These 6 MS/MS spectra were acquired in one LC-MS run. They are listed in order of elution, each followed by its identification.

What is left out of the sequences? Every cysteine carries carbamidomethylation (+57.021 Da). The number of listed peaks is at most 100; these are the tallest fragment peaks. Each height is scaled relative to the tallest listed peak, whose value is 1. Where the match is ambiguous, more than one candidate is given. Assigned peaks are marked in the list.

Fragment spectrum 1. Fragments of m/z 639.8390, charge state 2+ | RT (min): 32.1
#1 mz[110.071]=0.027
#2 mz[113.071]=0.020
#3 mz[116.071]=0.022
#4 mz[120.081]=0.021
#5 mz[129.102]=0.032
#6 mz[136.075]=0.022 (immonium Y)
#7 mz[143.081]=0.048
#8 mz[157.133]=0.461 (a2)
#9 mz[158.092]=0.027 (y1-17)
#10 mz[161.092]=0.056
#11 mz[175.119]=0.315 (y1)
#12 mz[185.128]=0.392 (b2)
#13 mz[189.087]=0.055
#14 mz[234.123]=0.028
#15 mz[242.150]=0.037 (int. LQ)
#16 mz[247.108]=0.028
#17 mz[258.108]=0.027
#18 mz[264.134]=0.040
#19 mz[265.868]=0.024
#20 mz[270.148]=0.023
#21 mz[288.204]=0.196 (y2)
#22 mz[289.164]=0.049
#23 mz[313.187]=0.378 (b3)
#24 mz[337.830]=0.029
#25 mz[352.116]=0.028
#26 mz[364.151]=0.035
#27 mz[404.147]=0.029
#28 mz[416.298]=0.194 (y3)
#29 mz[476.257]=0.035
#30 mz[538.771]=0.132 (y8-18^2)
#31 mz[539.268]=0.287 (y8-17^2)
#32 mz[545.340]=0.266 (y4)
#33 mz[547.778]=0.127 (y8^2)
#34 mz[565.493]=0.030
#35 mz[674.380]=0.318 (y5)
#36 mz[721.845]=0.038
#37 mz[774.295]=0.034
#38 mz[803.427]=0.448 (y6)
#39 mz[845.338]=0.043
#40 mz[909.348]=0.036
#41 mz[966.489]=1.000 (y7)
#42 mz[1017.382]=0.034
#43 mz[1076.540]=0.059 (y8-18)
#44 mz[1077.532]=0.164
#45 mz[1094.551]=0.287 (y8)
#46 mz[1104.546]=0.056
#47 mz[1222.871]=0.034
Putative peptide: ALQYEEEKIR
How sure: very high, 99%
Taxon: Homo sapiens

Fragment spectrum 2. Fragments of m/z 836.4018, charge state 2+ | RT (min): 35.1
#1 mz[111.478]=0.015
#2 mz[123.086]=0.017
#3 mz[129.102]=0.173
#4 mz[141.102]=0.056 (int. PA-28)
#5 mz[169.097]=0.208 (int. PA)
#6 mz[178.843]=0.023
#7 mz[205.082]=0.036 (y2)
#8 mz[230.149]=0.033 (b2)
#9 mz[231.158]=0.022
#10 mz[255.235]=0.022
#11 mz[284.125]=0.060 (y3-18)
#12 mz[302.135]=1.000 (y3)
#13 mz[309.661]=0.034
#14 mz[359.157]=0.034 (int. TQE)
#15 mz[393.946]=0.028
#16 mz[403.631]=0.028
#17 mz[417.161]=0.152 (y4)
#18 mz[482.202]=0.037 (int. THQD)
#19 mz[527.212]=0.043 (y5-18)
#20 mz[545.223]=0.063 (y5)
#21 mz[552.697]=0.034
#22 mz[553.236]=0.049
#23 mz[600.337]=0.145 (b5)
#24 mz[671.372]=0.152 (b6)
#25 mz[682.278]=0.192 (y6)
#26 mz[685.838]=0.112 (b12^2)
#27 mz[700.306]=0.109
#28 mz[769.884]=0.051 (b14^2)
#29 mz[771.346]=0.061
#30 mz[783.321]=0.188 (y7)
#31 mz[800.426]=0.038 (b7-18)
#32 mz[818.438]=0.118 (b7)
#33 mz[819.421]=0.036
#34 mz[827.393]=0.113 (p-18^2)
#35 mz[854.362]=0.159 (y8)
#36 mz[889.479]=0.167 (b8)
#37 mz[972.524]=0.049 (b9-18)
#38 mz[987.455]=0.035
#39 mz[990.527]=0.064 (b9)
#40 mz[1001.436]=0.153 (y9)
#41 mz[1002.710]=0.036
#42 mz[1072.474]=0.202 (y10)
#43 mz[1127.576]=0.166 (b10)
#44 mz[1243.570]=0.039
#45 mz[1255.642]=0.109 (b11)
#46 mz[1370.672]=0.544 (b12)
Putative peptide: KTQELAFATHQDPAD
How sure: very high, 99%
Taxon: Homo sapiens

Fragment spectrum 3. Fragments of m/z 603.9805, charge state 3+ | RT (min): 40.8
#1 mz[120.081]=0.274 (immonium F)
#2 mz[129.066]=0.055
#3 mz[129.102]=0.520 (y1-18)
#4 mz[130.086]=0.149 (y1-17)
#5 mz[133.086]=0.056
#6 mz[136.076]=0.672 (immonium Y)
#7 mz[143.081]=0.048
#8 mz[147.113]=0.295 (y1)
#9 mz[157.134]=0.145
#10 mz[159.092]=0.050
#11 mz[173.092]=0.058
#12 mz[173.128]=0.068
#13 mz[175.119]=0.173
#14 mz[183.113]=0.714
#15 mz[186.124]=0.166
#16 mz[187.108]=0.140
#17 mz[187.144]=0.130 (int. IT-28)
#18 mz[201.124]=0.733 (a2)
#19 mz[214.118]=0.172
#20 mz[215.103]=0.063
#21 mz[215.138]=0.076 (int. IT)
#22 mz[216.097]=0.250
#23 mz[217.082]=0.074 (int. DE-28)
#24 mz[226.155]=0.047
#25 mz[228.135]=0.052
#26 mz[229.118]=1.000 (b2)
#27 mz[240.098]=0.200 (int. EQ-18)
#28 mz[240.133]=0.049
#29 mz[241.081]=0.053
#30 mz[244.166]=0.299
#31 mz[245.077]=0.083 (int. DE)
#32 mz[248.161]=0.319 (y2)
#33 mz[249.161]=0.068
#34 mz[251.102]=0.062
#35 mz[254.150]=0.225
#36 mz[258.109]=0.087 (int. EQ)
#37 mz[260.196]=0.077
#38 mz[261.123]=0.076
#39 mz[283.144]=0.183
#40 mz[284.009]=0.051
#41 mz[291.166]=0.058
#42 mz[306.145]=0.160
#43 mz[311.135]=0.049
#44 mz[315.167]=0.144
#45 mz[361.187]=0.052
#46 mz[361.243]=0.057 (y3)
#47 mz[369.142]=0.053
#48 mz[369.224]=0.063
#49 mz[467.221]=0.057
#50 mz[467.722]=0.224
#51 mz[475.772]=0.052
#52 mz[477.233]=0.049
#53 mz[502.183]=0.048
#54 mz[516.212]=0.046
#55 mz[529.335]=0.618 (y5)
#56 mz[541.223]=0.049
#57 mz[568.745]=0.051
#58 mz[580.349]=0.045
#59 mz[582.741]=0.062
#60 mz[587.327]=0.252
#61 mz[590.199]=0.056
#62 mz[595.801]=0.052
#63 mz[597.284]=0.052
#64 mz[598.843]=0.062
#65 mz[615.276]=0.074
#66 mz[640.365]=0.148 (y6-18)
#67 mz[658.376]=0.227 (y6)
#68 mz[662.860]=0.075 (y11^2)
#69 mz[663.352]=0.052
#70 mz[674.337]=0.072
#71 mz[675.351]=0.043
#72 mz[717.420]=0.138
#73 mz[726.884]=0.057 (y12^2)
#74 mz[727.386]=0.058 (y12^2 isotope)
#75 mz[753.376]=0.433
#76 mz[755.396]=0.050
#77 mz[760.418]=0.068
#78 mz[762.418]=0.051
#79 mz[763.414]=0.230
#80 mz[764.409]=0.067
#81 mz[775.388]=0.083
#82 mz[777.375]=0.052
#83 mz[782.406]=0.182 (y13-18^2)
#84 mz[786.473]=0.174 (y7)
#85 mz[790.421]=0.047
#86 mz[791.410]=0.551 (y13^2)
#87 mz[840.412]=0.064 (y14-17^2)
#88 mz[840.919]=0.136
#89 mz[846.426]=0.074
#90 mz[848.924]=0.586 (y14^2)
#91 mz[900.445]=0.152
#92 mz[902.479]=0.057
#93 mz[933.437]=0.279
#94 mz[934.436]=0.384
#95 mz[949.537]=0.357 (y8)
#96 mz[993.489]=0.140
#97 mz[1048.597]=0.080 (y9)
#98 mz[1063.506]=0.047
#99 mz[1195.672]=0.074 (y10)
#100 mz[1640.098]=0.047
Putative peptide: LDEQEFVYKEPAITK
How sure: very high, 99%

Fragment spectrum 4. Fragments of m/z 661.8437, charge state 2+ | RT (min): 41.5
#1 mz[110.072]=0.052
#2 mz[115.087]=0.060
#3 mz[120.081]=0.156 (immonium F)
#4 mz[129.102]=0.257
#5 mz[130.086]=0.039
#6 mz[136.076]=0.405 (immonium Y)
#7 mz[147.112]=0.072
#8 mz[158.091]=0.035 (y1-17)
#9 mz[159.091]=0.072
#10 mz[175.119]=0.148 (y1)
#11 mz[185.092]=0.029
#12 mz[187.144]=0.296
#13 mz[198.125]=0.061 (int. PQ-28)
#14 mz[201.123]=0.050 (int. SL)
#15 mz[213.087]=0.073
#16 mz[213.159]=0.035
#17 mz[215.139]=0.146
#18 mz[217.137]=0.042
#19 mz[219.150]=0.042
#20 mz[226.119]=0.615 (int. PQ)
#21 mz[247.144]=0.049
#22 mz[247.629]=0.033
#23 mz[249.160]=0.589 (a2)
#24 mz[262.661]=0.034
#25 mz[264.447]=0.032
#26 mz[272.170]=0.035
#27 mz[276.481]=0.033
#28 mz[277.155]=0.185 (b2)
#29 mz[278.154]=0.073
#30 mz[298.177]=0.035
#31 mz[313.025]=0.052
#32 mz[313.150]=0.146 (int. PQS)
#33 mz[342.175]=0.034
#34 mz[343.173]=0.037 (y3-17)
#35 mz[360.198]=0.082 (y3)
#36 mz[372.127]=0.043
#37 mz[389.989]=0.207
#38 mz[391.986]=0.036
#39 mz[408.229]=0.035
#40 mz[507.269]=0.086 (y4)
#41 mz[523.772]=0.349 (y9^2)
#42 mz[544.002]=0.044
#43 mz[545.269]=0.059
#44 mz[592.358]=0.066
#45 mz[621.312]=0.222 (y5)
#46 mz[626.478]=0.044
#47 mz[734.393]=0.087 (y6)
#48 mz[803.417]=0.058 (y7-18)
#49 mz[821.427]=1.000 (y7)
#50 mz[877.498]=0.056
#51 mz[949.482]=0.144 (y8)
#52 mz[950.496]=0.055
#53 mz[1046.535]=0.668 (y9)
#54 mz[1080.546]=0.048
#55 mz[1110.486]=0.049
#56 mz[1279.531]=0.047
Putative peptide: IYPQSLNFANR
How sure: very high, 99%
Taxon: Homo sapiens

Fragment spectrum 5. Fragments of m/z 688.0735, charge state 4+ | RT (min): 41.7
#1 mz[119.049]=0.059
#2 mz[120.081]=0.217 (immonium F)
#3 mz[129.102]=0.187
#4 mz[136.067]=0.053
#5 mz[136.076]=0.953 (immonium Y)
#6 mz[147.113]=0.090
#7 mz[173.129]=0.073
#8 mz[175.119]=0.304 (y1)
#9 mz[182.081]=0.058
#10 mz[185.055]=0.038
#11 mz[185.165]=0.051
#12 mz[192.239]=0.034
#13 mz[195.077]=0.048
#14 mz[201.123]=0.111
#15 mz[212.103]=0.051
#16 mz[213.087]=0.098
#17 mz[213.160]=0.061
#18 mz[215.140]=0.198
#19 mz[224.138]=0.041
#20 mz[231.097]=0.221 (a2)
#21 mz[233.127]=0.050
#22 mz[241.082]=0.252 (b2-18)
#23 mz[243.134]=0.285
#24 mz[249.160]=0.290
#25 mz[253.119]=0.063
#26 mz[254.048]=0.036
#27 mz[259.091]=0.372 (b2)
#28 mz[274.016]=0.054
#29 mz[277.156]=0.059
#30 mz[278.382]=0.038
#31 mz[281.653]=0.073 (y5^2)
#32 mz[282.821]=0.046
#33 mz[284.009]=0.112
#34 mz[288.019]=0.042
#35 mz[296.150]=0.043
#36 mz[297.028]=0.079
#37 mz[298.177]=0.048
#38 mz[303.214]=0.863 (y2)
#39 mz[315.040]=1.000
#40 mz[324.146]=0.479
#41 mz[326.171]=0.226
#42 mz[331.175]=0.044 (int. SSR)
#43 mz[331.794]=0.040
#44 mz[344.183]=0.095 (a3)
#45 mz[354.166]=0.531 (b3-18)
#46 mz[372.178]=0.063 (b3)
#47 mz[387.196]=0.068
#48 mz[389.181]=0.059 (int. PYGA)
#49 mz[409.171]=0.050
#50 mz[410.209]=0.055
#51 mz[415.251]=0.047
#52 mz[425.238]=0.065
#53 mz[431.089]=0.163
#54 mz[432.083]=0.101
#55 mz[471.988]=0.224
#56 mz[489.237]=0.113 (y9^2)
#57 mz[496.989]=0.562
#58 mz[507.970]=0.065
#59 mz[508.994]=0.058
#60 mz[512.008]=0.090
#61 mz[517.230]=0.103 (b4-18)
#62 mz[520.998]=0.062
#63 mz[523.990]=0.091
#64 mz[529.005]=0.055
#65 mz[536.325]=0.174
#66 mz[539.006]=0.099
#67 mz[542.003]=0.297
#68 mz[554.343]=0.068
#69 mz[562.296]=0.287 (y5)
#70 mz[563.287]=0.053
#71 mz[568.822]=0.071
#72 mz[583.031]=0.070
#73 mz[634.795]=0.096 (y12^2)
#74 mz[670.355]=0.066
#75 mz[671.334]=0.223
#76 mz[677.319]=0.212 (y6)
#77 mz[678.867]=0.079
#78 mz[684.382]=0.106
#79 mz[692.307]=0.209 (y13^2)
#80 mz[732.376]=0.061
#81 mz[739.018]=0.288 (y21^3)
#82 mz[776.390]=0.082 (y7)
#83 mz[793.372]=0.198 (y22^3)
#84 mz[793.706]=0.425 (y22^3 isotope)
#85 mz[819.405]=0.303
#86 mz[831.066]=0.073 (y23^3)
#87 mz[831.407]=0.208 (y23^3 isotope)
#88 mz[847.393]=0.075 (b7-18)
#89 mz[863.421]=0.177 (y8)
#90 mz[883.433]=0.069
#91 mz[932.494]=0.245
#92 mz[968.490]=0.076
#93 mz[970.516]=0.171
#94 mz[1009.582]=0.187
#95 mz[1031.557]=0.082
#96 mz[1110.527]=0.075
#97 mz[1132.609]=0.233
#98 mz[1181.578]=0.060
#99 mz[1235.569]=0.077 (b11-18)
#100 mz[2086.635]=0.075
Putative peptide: EELYSSRPYGALDSGFNSVDSGDKR
How sure: very high, 99%
Taxon: Homo sapiens

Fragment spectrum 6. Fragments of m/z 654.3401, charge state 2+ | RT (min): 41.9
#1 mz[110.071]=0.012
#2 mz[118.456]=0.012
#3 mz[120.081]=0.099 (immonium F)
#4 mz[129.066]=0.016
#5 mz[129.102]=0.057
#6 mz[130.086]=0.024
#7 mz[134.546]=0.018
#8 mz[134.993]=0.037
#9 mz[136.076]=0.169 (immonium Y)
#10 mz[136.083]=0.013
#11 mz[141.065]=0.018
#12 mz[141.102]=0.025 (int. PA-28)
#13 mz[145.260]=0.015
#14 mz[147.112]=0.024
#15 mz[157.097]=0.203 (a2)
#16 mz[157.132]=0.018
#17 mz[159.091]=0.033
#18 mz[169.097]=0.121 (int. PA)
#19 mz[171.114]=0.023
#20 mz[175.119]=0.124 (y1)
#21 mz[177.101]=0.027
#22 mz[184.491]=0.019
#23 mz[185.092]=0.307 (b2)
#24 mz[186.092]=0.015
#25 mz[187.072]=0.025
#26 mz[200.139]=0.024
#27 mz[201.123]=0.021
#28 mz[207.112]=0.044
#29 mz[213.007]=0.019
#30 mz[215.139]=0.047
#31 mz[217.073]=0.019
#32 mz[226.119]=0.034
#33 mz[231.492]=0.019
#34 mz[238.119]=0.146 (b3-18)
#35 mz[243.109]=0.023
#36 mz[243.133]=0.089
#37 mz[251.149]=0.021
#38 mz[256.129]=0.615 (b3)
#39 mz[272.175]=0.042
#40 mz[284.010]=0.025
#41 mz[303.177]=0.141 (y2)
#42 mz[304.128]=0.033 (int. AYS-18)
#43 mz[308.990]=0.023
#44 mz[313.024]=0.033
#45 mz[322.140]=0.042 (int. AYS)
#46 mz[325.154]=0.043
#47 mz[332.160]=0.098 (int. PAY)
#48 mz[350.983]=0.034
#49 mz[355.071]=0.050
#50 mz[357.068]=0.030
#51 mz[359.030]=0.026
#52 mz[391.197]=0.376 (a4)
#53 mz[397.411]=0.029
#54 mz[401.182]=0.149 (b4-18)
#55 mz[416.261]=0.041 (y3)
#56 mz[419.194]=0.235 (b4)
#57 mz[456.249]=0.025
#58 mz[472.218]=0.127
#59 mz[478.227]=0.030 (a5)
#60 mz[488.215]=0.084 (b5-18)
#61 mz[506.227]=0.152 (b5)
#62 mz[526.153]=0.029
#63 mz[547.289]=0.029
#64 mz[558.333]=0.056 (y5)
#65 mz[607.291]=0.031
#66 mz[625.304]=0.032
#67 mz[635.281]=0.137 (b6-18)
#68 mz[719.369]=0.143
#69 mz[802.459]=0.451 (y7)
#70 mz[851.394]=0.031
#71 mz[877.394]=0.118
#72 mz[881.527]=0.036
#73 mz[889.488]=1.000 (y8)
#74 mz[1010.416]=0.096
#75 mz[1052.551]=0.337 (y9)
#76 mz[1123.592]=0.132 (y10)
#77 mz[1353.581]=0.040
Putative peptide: SPAYSFPAAIQR
How sure: very high, 99%
Taxon: Homo sapiens

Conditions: In terms of species, the sample is from Homo sapiens. Fragmentation method: HCD.